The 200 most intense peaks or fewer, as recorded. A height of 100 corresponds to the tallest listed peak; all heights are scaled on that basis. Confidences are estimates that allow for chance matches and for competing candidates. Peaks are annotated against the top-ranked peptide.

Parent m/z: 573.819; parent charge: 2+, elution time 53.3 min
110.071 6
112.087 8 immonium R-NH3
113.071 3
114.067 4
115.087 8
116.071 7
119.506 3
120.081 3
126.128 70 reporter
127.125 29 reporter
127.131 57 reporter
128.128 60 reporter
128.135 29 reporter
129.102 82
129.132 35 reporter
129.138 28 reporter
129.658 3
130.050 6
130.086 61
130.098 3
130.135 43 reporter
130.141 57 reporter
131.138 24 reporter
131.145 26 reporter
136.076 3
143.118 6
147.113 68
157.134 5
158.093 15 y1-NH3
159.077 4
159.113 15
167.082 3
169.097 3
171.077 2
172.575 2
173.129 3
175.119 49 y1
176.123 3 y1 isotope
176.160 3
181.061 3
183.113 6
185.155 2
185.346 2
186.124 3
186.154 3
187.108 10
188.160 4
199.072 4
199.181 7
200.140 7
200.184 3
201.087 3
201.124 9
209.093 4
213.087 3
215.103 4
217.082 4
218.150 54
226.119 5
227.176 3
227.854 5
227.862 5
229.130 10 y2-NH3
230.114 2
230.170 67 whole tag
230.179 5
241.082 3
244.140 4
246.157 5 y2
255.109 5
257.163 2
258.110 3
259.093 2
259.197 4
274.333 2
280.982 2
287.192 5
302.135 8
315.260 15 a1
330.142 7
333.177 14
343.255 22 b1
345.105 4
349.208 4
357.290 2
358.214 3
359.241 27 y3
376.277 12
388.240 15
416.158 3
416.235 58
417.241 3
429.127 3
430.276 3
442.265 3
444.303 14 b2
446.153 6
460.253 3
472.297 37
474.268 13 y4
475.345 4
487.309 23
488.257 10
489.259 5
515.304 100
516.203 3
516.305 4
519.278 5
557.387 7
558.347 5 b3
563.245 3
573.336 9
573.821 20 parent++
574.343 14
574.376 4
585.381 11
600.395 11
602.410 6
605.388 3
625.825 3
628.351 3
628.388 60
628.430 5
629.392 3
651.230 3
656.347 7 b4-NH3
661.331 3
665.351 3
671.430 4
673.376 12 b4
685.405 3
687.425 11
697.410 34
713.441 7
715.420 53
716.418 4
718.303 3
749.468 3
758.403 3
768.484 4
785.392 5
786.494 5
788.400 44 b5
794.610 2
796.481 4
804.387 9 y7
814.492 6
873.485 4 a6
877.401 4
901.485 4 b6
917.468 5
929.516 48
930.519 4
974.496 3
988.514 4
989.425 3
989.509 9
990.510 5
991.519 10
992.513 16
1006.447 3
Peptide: [TMT6plex]-LTNDDIAR
Probability: 99%
Not ruled out: nothing close
Modifications: a TMT 6/10/11-plex tag on the N-terminus; Molecular formula: C45[13C]4H84N13[15N]O17; Monoisotopic mass: 1145.6243 Da; Matched intensity: 39%; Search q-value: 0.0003; Organism: Drosophila melanogaster; Precursor neutral mass: 1145.623 Da

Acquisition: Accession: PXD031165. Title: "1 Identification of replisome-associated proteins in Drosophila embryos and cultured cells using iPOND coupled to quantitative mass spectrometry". Biological source: Drosophila melanogaster. The protein sample was treated with trypsin for digestion. Which fragmentation method? HCD.